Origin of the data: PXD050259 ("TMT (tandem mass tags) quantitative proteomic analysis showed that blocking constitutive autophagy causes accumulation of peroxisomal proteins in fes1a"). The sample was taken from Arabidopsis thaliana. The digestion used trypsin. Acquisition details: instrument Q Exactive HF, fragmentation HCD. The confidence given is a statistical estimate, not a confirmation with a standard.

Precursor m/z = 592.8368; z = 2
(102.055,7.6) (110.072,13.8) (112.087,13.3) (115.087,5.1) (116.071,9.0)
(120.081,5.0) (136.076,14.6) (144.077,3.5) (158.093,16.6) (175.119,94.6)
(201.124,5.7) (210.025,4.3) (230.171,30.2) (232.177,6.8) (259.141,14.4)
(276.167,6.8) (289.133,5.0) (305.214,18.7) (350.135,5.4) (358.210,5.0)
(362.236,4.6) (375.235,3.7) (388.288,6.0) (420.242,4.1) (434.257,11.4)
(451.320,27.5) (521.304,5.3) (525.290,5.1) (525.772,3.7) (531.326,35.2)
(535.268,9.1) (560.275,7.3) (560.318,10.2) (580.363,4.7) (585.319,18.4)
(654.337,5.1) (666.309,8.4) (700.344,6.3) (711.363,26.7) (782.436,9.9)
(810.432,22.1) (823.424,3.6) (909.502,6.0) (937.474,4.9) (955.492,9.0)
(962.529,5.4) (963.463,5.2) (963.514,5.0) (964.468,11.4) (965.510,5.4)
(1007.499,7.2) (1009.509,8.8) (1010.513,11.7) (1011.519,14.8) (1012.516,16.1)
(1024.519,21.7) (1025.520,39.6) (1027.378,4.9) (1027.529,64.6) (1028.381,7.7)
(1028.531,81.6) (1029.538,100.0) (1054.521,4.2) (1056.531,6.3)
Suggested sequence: [TMTpro]-GYEGVVTR
Match confidence: strong
PTMs: a TMTpro tag on the N-terminus
Elemental formula: C46[13C]7H86N12[15N]2O16
Monoisotopic mass: 1183.6522 Da
Share of listed intensity explained: 33%
Cleavages seen: 6 of 7
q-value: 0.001
Measured neutral mass: 1183.659 Da
Residues whose order the peaks leave open: Y2-E3
Assigned peaks: 102.055 -> immonium E; 112.087 -> immonium R-NH3; 136.076 -> immonium Y; 158.093 -> y1-NH3; 175.119 -> y1; 259.141 -> y2-NH3; 276.167 -> y2; 305.214 -> cleaved tag; 350.135 -> int(YEG); 358.210 -> y3-NH3; 362.236 -> b1; 375.235 -> y3; 531.326 -> y5; 654.337 -> b3; 711.363 -> b4; 782.436 -> a5; 810.432 -> b5; 823.424 -> y7; 909.502 -> b6